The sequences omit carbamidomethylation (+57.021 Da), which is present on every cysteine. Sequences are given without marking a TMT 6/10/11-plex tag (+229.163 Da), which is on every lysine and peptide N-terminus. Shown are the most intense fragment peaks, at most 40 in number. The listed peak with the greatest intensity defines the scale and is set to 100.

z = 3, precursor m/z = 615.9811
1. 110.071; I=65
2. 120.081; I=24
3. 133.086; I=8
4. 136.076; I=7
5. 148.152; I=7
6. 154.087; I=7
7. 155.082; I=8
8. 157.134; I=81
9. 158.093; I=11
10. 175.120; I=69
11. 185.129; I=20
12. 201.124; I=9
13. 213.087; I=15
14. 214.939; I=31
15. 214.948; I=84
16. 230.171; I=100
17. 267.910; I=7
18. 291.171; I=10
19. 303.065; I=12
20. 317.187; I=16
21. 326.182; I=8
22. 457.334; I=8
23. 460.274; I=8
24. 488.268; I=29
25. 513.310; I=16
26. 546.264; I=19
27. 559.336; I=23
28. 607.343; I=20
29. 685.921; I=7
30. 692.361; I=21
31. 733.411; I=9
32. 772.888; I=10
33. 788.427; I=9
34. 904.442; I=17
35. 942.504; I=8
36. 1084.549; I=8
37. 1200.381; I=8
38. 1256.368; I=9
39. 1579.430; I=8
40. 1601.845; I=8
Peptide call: SGGGFGPDPGSGTTVPAR (high, 90%)
Cleavages seen: 5 of 17
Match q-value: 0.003
Protein's organism: Homo sapiens
Neutral mass: 1844.921 Da
Order not fixed by the main ion series: S1-G4, F5-G6, P7-D8, P9-G10, S11-A17
Identified fragments: y1 175.12, y8 788.43, y10 942.50, b4 488.27, b6 692.36, b8 904.44, y1-17 158.09, y3-17 326.18, a4 460.27, imm. F 120.08, intact tag 230.17

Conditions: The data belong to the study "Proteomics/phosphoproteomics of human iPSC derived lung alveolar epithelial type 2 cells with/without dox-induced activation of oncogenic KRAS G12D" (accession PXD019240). organism=Homo sapiens. Enzymatic digestion was performed using trypsin. The measurements were made on Q Exactive HF-X. Note that fragments of known charge are reported as if singly charged.